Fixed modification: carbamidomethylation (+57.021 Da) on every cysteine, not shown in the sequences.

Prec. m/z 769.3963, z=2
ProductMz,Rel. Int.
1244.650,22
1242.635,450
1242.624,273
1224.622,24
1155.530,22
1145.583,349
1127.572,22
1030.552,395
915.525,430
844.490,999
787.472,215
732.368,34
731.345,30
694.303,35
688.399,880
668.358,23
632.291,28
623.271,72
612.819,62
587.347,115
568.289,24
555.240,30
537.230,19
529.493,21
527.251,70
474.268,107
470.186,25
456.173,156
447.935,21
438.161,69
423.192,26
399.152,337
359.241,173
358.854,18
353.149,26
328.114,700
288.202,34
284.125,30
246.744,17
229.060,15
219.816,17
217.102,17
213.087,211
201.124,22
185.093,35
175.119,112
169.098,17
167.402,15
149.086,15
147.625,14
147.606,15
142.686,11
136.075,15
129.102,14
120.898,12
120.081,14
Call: [-17.0265]-QIAPDDAGVTLDALR (prob. 99%)
Calculated monoisotopic mass: 1536.7784 Da
Matched intensity: 86%
Taxon: Trichoplusia ni
Precursor neutral mass: 1536.778 Da
Order not shown by the fragments: Q1-A3
Marked peaks:
mz,ion
175.119,y1
288.202,y2
359.241,y3
474.268,y4
587.347,y5
688.399,y6
787.472,y7
844.490,y8
915.525,y9
1030.552,y10
1145.583,y11
1242.635,y12
623.271,b6
694.303,b7
1127.572,y11-H2O
1224.622,y12-H2O
612.819,y12-H2O++
169.098,int AP
185.093,int PD-CO
201.124,int VT
213.087,int PD
284.125,int APD
328.114,int PDD
399.152,int APDD
456.173,int PDDAG
555.240,int PDDAGV

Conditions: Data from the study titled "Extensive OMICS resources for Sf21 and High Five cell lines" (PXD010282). Organisms in this study: Spodoptera frugiperda and Trichoplusia ni. Experimental condition: strain: High Five; material: cells; extract: tryptic peptides, high pH reversed-phase prefractionated; method: MaxQuant Andromeda peak list, HCD FTMS. Cleaved with trypsin. The software merged each recognised isotope cluster into one peak at charge 1.